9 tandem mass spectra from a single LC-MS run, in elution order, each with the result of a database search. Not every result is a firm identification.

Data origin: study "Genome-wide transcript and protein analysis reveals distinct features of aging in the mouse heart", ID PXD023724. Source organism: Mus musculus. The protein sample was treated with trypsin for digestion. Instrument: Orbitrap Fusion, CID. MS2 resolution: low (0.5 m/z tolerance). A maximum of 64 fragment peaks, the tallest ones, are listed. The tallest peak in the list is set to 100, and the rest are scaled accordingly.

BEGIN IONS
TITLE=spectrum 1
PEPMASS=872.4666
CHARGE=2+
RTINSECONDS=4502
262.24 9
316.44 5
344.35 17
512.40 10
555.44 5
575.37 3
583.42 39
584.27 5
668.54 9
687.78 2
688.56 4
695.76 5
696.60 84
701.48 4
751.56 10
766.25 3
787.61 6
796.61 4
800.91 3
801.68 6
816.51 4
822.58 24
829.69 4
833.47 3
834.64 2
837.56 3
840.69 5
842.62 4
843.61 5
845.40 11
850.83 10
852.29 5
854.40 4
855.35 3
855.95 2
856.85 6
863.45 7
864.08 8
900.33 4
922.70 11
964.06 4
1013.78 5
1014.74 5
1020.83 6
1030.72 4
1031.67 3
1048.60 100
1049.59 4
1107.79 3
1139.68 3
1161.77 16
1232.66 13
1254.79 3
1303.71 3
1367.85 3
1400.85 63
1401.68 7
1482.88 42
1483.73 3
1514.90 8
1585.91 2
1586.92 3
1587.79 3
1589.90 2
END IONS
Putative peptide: (+229.16)-NPAAIPEGQFIDSR (almost certain, 99%)
Cleavage: one end was not made by the enzyme
What each peak is:
y2: 262.24
y7: 822.58
y9: 1048.60
y10: 1161.77
y11: 1232.66
y12: 1303.71
y13: 1400.85
b1: 344.35
b3: 512.40
b4: 583.42
b5: 696.60
b7: 922.70
b9: 1107.79
b10: 1254.79
b11: 1367.85
b12: 1482.88
y9-H2O: 1030.72
a1: 316.44
a4: 555.44
a5: 668.54
b4 13C: 584.27
y9 13C: 1049.59
y13 13C: 1401.68
b12 13C: 1483.73

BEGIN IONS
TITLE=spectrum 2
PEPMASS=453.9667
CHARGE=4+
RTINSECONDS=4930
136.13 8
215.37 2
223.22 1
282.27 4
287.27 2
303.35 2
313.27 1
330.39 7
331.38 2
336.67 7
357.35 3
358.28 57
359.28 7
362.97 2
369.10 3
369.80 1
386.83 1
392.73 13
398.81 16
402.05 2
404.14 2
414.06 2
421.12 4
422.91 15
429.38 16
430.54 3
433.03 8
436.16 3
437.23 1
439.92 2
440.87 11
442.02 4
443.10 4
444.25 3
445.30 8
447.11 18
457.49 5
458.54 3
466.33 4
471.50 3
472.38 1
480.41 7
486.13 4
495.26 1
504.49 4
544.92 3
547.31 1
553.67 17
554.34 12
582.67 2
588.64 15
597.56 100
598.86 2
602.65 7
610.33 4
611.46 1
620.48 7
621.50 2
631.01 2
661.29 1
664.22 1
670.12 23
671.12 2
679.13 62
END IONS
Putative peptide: (+229.16)-GAVYSFDPVGSYQR and a calcium ion in place of two protons (+37.947 Da), position not fixed by the fragments (highly likely, 90%)
What each peak is:
y2: 303.35
y3: 466.33
y5: 610.33
y8²⁺: 480.41
y10²⁺: 597.56
y11²⁺: 679.13
b2: 358.28
b3: 457.49
b4: 620.48
y10-H2O²⁺: 588.64
y11-H2O²⁺: 670.12
a2: 330.39
a3: 429.38
y9²⁺ or y4: 553.67
Y immonium: 136.13
b2 13C: 359.28
y5 13C: 611.46
b4 13C: 621.50

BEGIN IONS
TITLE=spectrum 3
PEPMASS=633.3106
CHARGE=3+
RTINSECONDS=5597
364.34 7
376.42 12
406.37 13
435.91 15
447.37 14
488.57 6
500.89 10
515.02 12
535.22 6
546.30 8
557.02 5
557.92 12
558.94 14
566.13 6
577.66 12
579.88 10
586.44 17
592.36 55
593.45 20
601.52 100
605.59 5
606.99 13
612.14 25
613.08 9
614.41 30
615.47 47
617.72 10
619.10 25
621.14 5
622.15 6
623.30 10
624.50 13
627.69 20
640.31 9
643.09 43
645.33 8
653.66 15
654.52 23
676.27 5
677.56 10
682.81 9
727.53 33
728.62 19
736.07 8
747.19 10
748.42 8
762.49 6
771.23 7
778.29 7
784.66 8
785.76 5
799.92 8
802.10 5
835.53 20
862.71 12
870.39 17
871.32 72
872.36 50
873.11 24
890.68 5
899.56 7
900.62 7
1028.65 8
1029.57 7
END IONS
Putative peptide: (+229.16)-WVVIGDEN(+0.98)YGEGSSR (highly likely, 90%)
What each peak is:
y4: 406.37
y5: 535.22
y6: 592.36
y8: 870.39
y8²⁺: 435.91
y10²⁺: 557.92
y12²⁺: 643.09
b3: 614.41
b4: 727.53
b5: 784.66
b6: 899.56
b7: 1028.65
b7²⁺: 515.02
b11²⁺: 747.19
b14²⁺: 862.71
a3 or y11²⁺: 586.44
p-H2O³⁺: 627.69
y6 13C: 593.45
b4 13C: 728.62
b7 13C: 1029.57

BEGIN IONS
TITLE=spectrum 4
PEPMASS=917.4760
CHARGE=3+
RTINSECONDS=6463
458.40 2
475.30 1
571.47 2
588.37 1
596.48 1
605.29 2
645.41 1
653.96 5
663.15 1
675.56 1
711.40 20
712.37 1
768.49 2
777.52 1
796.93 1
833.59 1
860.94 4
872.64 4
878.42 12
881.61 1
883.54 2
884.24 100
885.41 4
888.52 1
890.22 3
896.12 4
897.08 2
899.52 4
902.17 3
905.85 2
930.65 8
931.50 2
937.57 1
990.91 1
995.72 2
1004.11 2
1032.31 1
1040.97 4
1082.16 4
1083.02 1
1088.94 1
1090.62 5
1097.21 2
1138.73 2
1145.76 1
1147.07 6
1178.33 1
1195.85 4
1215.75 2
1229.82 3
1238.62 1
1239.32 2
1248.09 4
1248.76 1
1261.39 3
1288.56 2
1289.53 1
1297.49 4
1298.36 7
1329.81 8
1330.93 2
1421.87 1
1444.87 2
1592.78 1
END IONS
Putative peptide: (+229.16)-MNLGVGAYRDDNGK(+100.02)PYVLPSVR (highly likely, 85%)
What each peak is:
y8: 930.65
y11: 1329.81
y17²⁺: 1004.11
b7: 872.64
b10²⁺: 653.96
b11²⁺: 711.40
b16²⁺: 1040.97
b17²⁺: 1090.62
b18²⁺: 1147.07
b20²⁺: 1239.32
b14-H2O²⁺: 902.17
y8 13C: 931.50
y11 13C: 1330.93

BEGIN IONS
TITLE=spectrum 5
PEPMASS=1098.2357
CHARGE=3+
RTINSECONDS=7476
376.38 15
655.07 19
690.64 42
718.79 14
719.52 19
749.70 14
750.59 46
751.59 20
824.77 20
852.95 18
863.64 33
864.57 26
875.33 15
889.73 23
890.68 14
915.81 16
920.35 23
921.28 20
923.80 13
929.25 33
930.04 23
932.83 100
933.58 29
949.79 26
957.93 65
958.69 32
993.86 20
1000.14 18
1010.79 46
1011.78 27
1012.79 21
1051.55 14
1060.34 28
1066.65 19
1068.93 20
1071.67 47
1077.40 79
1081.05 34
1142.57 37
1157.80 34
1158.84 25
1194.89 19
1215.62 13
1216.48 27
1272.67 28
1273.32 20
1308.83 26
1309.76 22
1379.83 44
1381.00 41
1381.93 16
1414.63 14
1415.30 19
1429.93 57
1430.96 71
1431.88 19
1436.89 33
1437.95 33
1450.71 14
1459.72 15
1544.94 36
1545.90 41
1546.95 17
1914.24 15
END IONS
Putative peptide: (+229.16)-HVGPGVLSM(+15.99)ANAGPNTN(+0.98)GSQFFIC(+57.02)TIK(+229.16) (more likely than not, 65%) or (+229.16)-HVGP(+15.99)GVLSMANAGPNTN(+0.98)GSQFFIC(+57.02)TIK(+229.16) (less likely, 15%) or (+229.16)-HVGPGVLSM(+15.99)ANAGPN(+0.98)TNGSQFFIC(+57.02)TIK(+229.16) (less likely, 10%)
The fragments leave the site open.
What each peak is under the best match:
y1: 376.38
y4: 750.59
y5: 863.64
y6: 1010.79
y7: 1157.80
y10: 1429.93
y11: 1544.94
y14²⁺: 929.25
y15²⁺: 957.93
y25²⁺: 1414.63
b7: 889.73
b10: 1194.89
b11²⁺: 655.07
b12: 1379.83
b12²⁺: 690.64
b13: 1436.89
b15²⁺: 824.77
b16²⁺: 875.33
b17²⁺: 932.83
b20²⁺: 1068.93
b22²⁺: 1215.62
y14-H2O²⁺: 920.35
b17-H2O²⁺: 923.80
b11 or y22²⁺: 1308.83
y4 13C: 751.59
b7 13C: 890.68
y6 13C: 1011.78
y7 13C: 1158.84
b12 13C: 1381.00
b13 13C: 1437.95
y11 13C: 1545.90

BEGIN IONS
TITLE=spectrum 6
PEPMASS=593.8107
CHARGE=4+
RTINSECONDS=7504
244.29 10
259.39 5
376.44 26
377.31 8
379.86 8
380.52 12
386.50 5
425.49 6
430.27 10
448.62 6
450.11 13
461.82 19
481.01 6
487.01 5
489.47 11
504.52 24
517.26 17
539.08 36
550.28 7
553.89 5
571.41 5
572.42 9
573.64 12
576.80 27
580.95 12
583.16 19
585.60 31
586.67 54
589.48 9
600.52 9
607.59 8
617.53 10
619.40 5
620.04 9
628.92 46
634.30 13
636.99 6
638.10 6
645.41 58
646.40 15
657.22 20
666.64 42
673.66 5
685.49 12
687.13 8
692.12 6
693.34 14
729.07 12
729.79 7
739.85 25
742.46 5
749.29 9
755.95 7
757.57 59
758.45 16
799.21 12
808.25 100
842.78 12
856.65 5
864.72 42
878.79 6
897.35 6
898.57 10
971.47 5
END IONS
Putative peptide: (+229.16)-SSIQITGALEDQMNQLK(+229.16) + a calcium ion in place of two protons (+37.947 Da) (site open) (highly likely, 90%)
What each peak is:
y2: 489.47
y3: 617.53
y8²⁺: 636.99
y9²⁺: 693.34
y10²⁺: 729.07
y11²⁺: 757.57
y12²⁺: 808.25
y13²⁺: 864.72
b3: 517.26
b4: 645.41
b10²⁺: 634.30
b11²⁺: 692.12
b12²⁺: 755.95
b7-H2O: 898.57
y1 or a2: 376.44
p-H2O⁴⁺: 589.48
b4 13C: 646.40

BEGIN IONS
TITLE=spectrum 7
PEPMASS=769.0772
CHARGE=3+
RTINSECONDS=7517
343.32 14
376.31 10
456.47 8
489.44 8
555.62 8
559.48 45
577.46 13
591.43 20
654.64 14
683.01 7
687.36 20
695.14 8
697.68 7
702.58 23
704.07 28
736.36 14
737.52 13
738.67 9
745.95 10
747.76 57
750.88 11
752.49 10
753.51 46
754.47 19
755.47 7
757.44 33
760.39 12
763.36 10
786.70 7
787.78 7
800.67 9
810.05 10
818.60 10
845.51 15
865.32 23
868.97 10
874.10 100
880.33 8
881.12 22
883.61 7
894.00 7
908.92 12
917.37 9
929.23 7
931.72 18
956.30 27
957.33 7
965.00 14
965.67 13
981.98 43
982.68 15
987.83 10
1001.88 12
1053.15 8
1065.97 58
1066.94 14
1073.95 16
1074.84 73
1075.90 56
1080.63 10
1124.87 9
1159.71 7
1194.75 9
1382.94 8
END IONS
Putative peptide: none found

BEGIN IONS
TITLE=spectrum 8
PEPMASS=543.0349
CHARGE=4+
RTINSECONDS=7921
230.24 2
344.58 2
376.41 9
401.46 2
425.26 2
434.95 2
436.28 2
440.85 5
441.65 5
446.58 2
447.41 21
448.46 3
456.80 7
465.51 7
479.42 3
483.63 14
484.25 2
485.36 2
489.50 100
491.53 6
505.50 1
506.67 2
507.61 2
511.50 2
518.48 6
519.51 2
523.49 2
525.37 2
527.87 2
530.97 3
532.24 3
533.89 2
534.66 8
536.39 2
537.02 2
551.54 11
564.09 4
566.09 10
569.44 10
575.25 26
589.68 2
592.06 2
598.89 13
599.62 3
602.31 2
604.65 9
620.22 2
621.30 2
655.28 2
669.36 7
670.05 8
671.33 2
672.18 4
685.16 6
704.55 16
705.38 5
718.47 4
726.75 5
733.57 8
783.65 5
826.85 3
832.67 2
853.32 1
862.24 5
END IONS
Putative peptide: (+229.16)-NFINNPLAQADWAAK(+229.16) with a calcium ion in place of two protons (+37.947 Da); the site is not settled (highly likely, 90%)
What each peak is:
y1: 376.41
y2: 447.41
y3: 518.48
y4: 704.55
y12²⁺: 783.65
b2: 491.53
b4: 718.47
b5: 832.67
b11²⁺: 733.57
b11³⁺: 489.50
y2 13C: 448.46
y3 13C: 519.51
y4 13C: 705.38

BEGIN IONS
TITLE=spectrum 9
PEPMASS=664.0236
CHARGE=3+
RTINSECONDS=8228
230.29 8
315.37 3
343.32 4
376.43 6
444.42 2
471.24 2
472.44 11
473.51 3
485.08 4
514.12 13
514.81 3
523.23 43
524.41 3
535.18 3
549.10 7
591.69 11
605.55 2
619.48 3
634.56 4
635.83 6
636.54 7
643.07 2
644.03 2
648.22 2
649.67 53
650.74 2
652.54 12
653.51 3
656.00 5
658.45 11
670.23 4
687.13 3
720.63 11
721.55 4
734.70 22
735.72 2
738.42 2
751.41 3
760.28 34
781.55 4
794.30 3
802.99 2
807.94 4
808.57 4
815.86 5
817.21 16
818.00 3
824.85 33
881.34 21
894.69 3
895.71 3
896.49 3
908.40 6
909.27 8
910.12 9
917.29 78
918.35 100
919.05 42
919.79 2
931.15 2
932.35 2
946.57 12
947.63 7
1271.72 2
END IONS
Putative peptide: (+229.16)-IEFTPEQIEEFK(+229.16) + a sodium ion in place of a proton (+21.982 Da) (site open) (highly likely, 90%)
What each peak is:
y1: 376.43
y2: 523.23
y3: 652.54
y4: 781.55
y5: 894.69
y10²⁺: 760.28
y11²⁺: 824.85
b1: 343.32
b2: 472.44
b3: 619.48
b4: 720.63
b6²⁺: 485.08
b7²⁺: 549.10
b8²⁺: 605.55
b9²⁺: 670.23
b10²⁺: 734.70
b11²⁺: 807.94
y3-H2O: 634.56
a1: 315.37
a3: 591.69
p-H2O³⁺: 658.45
b2 13C: 473.51
y2 13C: 524.41
y3 13C: 653.51
b4 13C: 721.55